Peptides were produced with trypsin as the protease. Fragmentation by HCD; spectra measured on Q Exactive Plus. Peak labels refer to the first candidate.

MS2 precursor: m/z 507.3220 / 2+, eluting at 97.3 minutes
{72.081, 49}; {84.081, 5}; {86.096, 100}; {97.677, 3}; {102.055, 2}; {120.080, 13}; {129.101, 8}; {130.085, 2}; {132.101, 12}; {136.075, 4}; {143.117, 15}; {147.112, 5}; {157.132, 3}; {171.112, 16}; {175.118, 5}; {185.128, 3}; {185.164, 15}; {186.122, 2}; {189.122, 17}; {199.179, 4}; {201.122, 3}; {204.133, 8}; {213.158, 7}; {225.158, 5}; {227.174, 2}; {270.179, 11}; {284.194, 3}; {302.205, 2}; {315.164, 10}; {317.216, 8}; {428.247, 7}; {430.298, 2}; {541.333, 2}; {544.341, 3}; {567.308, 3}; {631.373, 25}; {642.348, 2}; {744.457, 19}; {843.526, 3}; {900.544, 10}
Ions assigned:
86.096,immonium L/I
72.081,immonium V
631.373,y6
744.457,y7
171.112,b2
185.164,int VI-CO
143.117,a2
270.179,b3
900.544,y9
315.164,int ISN
204.133,y2
317.216,y3
129.101,y1-H2O
213.158,int VI
428.247,int ISNL
84.081,immonium K-NH3
147.112,y1
199.179,int LL-CO
284.194,int LLG
843.526,y8
201.122,int IS
544.341,y5
567.308,b6-NH3
430.298,y4
186.122,y2-H2O
227.174,int LL
130.085,y1-NH3
Call: LGVISNLLGK [very high, 99%]
Modified residues: none
Monoisotopic mass: 1012.6281 Da
Mass error: +1.3 ppm
Backbone bonds with an ion: 9 of 9